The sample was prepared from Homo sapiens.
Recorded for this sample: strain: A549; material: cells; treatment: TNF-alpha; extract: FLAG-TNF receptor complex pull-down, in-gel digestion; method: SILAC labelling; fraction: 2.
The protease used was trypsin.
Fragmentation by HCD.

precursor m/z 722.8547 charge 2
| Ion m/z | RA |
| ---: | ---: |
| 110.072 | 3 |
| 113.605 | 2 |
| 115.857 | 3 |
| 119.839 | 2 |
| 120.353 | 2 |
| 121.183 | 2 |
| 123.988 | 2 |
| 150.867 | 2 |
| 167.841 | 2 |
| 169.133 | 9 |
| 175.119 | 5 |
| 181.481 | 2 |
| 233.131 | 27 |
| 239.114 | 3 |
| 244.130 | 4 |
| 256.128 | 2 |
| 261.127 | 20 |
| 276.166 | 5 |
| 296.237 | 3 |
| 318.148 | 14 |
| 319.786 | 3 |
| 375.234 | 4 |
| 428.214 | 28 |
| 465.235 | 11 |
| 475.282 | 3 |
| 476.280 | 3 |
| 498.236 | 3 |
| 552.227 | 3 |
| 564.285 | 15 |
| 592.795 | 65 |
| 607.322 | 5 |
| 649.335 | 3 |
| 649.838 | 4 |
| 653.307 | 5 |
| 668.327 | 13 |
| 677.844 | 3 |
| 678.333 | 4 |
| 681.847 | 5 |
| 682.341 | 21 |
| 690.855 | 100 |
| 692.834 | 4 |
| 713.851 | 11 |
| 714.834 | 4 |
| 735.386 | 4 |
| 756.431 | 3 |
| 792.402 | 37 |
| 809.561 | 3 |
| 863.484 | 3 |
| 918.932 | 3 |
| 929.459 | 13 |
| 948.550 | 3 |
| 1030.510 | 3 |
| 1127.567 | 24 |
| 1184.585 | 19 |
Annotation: 110.07 is imm H | 175.12 is y1 | 233.13 is a2 | 239.11 is int TH | 256.13 is int GPT | 261.13 is b2 | 276.17 is y2 | 318.15 is b3 | 375.23 is y3 | 465.24 is y8++ | 476.28 is y4 | 498.24 is b5-H2O | 564.29 is y10++ | 592.80 is y11++ | 607.32 is y5 | 649.34 is y12++ | 649.84 is y12++ 13C | 653.31 is b6 | 690.86 is p-CH4SO++ | 713.85 is p-H2O++ | 735.39 is y6 | 792.40 is y7 | 929.46 is y8 | 1030.51 is y9 | 1127.57 is y10 | 1184.59 is y11
Shortlist:
  M(+15.99)IGPTHGQMTVTR (firm)
Formula: C59H101N19O19S2
Calculated mass: 1443.6963 Da
Precursor error: -1.0 ppm
Matched intensity: 74%
From protein: Tyrosine-protein kinase JAK1 (JAK1, P23458)
Observed mass: 1443.695 Da